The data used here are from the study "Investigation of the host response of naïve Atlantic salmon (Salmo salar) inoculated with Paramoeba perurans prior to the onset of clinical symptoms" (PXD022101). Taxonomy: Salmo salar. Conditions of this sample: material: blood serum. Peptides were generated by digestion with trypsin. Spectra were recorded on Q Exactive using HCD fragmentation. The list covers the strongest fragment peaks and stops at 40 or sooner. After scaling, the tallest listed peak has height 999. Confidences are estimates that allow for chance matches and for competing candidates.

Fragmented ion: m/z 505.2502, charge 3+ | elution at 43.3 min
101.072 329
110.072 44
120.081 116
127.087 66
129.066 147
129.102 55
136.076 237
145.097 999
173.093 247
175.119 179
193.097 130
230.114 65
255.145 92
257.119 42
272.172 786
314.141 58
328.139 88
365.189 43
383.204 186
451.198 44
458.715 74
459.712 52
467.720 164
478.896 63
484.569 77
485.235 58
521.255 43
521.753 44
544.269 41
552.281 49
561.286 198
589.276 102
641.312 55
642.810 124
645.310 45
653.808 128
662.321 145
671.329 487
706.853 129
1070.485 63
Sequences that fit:
- TAGYGINILGMEPR with a sodium ion in place of a proton (+21.982 Da) (unlocalised), probability 40%
- anything else, probability 60%
Precursor neutral mass: 1512.729 Da
Fragment annotation:
175.119 → y1
272.172 → y2
561.286 → y10^2
671.329 → y12^2
706.853 → y13^2
173.093 → b2
230.114 → b3
255.145 → y2-NH3
467.720 → y8-NH3^2
552.281 → y10-H2O^2
145.097 → a2
101.072 → int AG-CO
129.066 → int AG
136.076 → imm. Y